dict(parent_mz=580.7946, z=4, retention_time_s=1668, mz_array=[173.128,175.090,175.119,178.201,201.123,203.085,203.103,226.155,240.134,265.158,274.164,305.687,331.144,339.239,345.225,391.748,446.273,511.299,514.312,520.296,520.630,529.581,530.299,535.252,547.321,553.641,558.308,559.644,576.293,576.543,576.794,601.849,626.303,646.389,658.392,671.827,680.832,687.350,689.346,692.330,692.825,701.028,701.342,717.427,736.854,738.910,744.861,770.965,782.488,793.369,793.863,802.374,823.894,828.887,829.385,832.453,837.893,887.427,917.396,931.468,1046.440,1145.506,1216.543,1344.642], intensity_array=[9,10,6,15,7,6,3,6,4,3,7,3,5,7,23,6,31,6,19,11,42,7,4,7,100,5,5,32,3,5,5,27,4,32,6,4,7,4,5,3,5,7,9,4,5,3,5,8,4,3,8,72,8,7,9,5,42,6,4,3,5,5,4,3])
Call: AMQKVEGTERETQDAVTTGIR
Confidence: 99%
Calculated mass: 2319.1489 Da
Mass error: +0.2 ppm
Intensity explained: 62%
Backbone bonds with an ion: 13 of 20
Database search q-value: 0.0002
Source protein: Uncharacterized protein (LOC112274375, A0A2K1IRI1)
Assigned peaks:
  173.128 VT-CO internal
  175.090 a2
  175.119 y1
  201.123 VT internal
  203.085 b2
  203.103 TT internal
  265.158 y5-H2O++
  274.164 y5++
  331.144 b3
  345.225 y3
  446.273 y4
  530.299 y5-NH3
  535.252 b14+++
  547.321 y5
  558.308 b5
  576.293 precursor-H2O++++
  576.543 precursor-NH3++++
  576.794 precursor-NH3++++ iso1
  646.389 y6
  671.827 b12-H2O++
  680.832 b12++
  687.350 b6
  717.427 y7
  744.861 b13++
  793.369 b14-H2O++
  793.863 b14-NH3++
  802.374 b14++
  828.887 b15-H2O++
  829.385 b15-NH3++
  832.453 y8
  837.893 b15++
  887.427 b16++
  931.468 y17++

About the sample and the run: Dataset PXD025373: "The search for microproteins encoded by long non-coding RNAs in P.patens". This one is from Physcomitrium patens. The sample: material: gametophore; extract: endogenous peptides. Protease: none. Fragment spectra were generated by HCD and measured on Q Exactive HF.